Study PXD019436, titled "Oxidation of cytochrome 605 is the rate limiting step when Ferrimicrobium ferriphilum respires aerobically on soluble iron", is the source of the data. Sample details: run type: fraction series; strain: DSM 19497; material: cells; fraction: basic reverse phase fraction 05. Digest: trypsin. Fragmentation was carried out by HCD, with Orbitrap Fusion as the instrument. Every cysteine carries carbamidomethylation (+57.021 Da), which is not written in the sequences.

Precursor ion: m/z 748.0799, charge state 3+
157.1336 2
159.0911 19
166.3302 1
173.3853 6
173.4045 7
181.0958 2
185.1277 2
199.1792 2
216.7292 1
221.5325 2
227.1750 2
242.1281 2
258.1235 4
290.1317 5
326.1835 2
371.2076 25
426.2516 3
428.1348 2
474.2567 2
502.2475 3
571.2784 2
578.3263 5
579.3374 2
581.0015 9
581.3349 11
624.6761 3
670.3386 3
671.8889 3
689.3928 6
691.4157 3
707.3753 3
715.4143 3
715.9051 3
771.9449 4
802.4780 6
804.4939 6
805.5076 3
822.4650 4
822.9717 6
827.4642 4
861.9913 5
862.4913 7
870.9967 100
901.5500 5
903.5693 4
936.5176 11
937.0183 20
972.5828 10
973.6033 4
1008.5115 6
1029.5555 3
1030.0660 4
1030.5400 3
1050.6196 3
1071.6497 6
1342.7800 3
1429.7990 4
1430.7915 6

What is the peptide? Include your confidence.
LAWMPTLSGDVVAVLATDKVR
ID confidence: 0.99

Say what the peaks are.
157.1336 (a2) | 159.0911 (Imm-W) | 185.1277 (b2) | 258.1235 (internal AW) | 371.2076 (b3) | 474.2567 (a4) | 502.2475 (b4) | 624.6761 (y18^3+) | 671.8889 (y13^2+) | 689.3928 (y6) | 771.9449 (y15^2+) | 802.4780 (y7) | 822.4650 (y16^2+) | 822.9717 (y16^2+ 13C) | 861.9913 (y17-H2O^2+) | 862.4913 (y17-H2O^2+ 13C) | 870.9967 (y17^2+) | 901.5500 (y8) | 936.5176 (y18^2+) | 937.0183 (y18^2+ 13C) | 972.5828 (y9) | 1029.5555 (y19^2+) | 1030.0660 (y19^2+ 13C) | 1071.6497 (y10) | 1342.7800 (y13) | 1429.7990 (y14) | 1430.7915 (y14 13C)